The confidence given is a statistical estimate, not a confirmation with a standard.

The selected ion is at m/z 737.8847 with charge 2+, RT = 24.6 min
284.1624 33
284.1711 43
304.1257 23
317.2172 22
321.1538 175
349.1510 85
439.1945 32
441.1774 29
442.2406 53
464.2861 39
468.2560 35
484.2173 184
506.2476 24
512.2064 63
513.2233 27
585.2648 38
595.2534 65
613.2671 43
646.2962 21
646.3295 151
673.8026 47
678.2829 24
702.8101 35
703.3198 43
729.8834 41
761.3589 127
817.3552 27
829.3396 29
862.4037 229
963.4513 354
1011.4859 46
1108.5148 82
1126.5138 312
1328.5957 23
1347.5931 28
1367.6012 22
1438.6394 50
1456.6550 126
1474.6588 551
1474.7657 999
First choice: RPVDTQGAADFAVK - toss-up
Precursor neutral mass: 1473.755 Da
Assigned peaks: 317.2172 [y(3)], 464.2861 [y(4)], 468.2560 [b(4)], 506.2476 [b(10)(2+)], 1011.4859 [b(10)], 1474.7657 [prec]

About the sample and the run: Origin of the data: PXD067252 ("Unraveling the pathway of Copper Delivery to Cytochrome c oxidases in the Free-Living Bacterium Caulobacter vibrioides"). Sample organism: Caulobacter vibrioides NA1000. The proteins were cleaved with trypsin. What were the spectra measured on? timsTOF Pro.